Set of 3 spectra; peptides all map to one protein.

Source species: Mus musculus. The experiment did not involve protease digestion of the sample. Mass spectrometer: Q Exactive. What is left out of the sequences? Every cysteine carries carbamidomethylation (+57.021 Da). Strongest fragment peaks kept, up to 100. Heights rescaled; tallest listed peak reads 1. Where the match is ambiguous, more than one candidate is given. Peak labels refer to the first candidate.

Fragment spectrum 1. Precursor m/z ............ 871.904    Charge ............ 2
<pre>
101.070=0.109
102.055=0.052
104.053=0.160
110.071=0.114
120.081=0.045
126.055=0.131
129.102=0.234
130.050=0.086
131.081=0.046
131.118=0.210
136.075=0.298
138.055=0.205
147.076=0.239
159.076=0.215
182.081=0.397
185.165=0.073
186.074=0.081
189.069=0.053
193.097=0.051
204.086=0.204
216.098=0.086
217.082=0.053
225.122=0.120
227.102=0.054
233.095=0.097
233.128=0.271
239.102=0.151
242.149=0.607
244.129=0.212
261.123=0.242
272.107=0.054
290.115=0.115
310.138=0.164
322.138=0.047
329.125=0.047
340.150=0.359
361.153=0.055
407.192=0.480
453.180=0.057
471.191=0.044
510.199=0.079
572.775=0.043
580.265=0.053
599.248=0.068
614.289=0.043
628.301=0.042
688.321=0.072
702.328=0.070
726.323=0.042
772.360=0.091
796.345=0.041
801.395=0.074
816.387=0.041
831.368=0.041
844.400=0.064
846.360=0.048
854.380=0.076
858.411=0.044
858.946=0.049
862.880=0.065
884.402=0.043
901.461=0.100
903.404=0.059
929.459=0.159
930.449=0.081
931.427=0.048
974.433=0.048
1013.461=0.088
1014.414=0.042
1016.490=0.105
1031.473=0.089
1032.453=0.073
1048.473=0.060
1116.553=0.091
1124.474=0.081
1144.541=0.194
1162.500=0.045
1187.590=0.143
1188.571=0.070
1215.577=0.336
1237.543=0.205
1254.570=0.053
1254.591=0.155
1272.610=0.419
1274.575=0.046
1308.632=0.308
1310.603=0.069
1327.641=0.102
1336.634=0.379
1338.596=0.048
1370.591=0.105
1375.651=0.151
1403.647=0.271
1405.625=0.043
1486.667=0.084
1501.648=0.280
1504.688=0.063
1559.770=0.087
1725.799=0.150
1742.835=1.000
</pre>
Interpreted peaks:
y1 182.081
y2 239.102
y3 340.150
y4 471.191
y6 599.248
y14 1370.591
y15 1501.648
b2 242.149
b7 801.395
b8 858.411
b9 929.459
b10 1016.490
b11 1144.541
b11++ 572.775
b12 1215.577
b13 1272.610
b14 1403.647
b14++ 702.328
b15 1504.688
y3-H2O 322.138
y4-H2O 453.180
y5-H2O 510.199
b2-NH3 225.122
b13-H2O 1254.591
b13-NH3++ 628.301
b15-H2O 1486.667
b16-H2O++ 772.360
a9 901.461
a11 1116.553
a12 1187.590
a14 1375.651
p-H2O++ 862.880
int GAS 216.098
int MGT-H2O 272.107
int MGT 290.115
int AGMT 361.153
immonium Q 101.070
immonium M 104.053
immonium Y 136.075
Match: LQMGTNRGASQAGMTGY
Assignment confidence: confident

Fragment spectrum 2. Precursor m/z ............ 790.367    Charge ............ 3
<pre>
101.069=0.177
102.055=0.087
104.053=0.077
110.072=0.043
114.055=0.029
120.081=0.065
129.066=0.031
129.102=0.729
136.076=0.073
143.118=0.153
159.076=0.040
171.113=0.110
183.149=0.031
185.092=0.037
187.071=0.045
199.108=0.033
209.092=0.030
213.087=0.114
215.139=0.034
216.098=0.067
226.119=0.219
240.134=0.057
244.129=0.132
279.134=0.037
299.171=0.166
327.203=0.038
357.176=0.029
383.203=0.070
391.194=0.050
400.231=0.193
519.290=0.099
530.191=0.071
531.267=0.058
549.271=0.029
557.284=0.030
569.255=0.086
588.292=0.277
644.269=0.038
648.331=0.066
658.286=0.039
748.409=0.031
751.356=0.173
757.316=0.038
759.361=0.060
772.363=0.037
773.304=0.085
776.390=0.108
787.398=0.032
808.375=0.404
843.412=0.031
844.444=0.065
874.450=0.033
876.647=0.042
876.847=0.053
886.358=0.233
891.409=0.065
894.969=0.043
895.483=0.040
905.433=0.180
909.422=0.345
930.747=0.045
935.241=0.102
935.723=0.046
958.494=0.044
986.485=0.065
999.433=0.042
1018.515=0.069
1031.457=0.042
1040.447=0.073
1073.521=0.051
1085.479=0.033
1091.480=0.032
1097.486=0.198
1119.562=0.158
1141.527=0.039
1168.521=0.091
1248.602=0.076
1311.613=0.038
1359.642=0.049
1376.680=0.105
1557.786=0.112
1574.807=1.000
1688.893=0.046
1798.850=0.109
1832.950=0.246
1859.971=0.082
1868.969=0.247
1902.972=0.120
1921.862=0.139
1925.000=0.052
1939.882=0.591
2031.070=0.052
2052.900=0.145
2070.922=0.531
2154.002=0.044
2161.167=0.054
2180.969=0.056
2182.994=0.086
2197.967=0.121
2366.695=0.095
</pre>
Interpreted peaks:
y3 400.231
y4 531.267
y6 751.356
y7 808.375
y8 909.422
y10 1097.486
y11 1168.521
y19 1939.882
y20 2070.922
b2 171.113
b3 299.171
b10 986.485
b11 1073.521
b18++ 891.409
y1-H2O 129.066
y3-NH3 383.203
y19-H2O 1921.862
y20-H2O 2052.900
y21-H2O 2180.969
y21-NH3++ 1091.480
b14-H2O 1311.613
b16-H2O++ 772.363
a2 143.118
a10 958.494
int GAS 216.098
immonium M 104.053
immonium Y 136.076
Match: GLQMGTNRGASQAGMTGYGMPRQ
Assignment confidence: confident

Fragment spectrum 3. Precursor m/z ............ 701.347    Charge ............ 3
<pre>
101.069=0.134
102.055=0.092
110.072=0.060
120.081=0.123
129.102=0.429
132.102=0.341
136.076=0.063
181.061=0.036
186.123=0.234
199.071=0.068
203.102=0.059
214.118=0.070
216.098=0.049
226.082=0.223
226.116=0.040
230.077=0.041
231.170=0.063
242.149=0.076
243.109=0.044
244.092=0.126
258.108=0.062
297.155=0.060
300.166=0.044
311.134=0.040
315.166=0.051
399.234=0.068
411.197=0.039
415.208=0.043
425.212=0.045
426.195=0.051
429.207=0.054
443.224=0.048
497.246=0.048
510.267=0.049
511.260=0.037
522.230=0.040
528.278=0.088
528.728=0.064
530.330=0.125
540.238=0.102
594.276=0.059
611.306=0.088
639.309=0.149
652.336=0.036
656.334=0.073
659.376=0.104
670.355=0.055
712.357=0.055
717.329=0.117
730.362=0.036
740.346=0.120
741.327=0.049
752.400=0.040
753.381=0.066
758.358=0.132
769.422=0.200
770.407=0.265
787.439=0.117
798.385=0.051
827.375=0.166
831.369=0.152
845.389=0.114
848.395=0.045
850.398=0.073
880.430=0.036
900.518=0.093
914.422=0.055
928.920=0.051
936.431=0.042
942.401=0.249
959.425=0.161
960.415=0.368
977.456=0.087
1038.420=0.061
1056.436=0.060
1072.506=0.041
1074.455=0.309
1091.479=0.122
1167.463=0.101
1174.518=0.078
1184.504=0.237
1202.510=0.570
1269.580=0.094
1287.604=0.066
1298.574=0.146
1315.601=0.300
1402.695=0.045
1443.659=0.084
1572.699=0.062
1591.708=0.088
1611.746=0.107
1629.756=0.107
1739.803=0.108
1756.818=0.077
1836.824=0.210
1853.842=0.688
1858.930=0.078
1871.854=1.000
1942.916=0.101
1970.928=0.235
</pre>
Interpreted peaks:
y1 132.102
y2 231.170
y5 530.330
y6 659.376
y7 787.439
y8 900.518
y16 1858.930
b2 244.092
b4 497.246
b6 758.358
b7 845.389
b8 960.415
b9 1074.455
b10 1202.510
b11 1315.601
b12 1443.659
b13 1572.699
b16 1871.854
b16++ 936.431
b17 1970.928
y7-H2O 769.422
y7-NH3 770.407
b2-H2O 226.082
b6-H2O 740.346
b6-NH3 741.327
b7-H2O 827.375
b8-H2O 942.401
b9-H2O 1056.436
b9-H2O++ 528.728
b10-H2O 1184.504
b11-NH3 1298.574
b15-H2O 1739.803
b16-H2O 1853.842
b17-NH3++ 977.456
a1 102.055
a2 216.098
a6 730.362
a10 1174.518
a11 1287.604
int GK 186.123
int NV 214.118
int DN 230.077
int QL 242.149
int NQ 243.109
int QE 258.108
int EGK-H2O 297.155
int GKN 300.166
int EGK 315.166
int GKNV 399.234
int EGKN 429.207
int QEGK 443.224
int PRNFSD 717.329
immonium F 120.081
Match: ENPRNFSDNQLQEGKNVI
Assignment confidence: confident

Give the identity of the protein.
Transgelin-2 (Tagln2, Q9WVA4).

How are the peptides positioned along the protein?
ENPRNFSDNQLQEGKNVI (157-174), GLQMGTNRGASQAGMTGYGMPRQ (175-197), LQMGTNRGASQAGMTGY (176-192).

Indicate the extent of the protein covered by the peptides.
21% coverage, from 41 of 199 residues.